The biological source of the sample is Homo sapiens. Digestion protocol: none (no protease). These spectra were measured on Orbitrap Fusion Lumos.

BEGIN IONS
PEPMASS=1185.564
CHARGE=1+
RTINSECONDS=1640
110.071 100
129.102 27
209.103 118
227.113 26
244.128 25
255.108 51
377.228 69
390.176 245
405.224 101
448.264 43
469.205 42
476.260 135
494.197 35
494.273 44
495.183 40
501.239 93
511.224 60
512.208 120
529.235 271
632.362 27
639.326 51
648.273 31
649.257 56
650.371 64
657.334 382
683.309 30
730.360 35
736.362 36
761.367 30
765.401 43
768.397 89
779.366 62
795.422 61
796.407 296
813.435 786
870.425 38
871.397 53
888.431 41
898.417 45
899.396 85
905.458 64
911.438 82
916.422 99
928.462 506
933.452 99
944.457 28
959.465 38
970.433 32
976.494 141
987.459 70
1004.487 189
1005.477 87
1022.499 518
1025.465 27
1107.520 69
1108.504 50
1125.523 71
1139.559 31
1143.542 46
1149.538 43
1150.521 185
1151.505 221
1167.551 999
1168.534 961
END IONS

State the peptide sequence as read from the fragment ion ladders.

In neutral form, the 1+ precursor at m/z 1185.564 has a mass of 1184.557 Da.

y-ion series, C-terminus onward, starting at 19.018 (water plus a proton):
y 390.176: +371.158 = a stretch that the mass alone does not identify
y 657.334: +267.158 = a stretch that the mass alone does not identify
y 813.435: +156.101 = R
y 928.462: +115.027 = D
Remainder from the last y ion to MH+: 257.10 = a gap (could be A + W, or E + Q, in either order)

From a start of one proton (1.007), the b ions read from the N-terminal end:
b 529.235: +528.228 = a stretch that the mass alone does not identify
b 683.309: +154.074 = a gap (could be G + P, in either order)
b 933.452: +250.143 = a gap (could be H + L/I, in either order)
b 1004.487: +71.035 = A
Difference between MH+ less water and the last b ion: 163.07 = Y

The complement of y 390.176 lies 113.09 from b 683.309: L/I
The complement of y 390.176 lies 137.06 from b 933.452: H

So far the sequence reads [257.10 Da]DR[154.074 Da]LHAY, with masses in place of the unread parts. Leu and Ile weigh the same, so both are written L.

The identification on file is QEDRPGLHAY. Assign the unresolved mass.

Gap 257.10 -> QE (257.101)
Gap 154.074 -> PG (154.074)
Its calculated mass is 1184.557 Da, and the precursor gives 1184.557.

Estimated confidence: almost certain, 99%
Fragment assignments:
m/z 390.176: y3
m/z 657.334: y6
m/z 813.435: y7
m/z 928.462: y8
m/z 529.235: b4
m/z 683.309: b6
m/z 933.452: b8
m/z 1004.487: b9
m/z 911.438: y8-NH3
m/z 779.366: b7-NH3
m/z 916.422: b8-NH3
m/z 987.459: b9-NH3
m/z 501.239: a4
m/z 905.458: a8
m/z 976.494: a9
m/z 1167.551: p-H2O
m/z 1168.534: p-NH3
m/z 209.103: HA internal
m/z 405.224: PGLH internal
m/z 476.260: PGLHA internal
m/z 110.071: immonium H